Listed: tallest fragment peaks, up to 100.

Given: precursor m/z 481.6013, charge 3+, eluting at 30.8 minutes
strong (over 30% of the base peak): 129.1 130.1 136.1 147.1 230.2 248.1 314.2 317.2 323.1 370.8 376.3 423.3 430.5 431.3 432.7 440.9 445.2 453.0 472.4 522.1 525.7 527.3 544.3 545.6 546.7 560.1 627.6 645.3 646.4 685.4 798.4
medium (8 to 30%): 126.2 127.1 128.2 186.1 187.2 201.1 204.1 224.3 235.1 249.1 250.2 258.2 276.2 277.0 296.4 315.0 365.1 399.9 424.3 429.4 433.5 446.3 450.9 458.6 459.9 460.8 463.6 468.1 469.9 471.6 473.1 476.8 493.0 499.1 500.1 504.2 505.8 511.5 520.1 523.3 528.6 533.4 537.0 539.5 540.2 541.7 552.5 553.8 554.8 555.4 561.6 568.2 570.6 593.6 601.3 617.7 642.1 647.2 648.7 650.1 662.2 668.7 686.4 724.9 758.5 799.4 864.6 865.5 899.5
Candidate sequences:
1. KTSQVTLYVFEK [99%]
PTMs: none | Elemental formula: C67H107N15O20 | Mass error: +0.3 ppm | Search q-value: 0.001 | Protein match: Myelin protein P0 (Mpz, P27573) | Protein's organism: Mus musculus | Cleavage: one end was not made by the enzyme
Annotated peaks: y1 +K = 147.1 | y2 +E = 276.2 | y3 +F = 423.3 | y4 +V = 522.1 | y5 +Y = 685.4 | y6 +L = 798.4 | y6(2+) = 399.9 | y7 +T = 899.5 | b2 +KT = 230.2 | b3 +S = 317.2 | b4 +Q = 445.2 | b5 +V = 544.3 | b6 +T = 645.3 | b6(2+) = 323.1 | y1-18 = 129.1 | y2-18 = 258.2 | immonium Y = 136.1 | y3 iso1 = 424.3 | b4 iso1 = 446.3 | y4 iso1 = 523.3 | y5 iso1 = 686.4 | y6 iso1 = 799.4

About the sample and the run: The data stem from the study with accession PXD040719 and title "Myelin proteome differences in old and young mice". Organism(s): Mus musculus. Sample details: strain: C57BL/6J; material: sciatic nerve myelin fraction (pooled nerves); extract: myelin isolated by sucrose gradient ultracentrifugation. Digestion was done with trypsin. Instrument: Orbitrap Fusion Lumos, HCD. Fragment masses are of low resolution, good to about 0.5 m/z.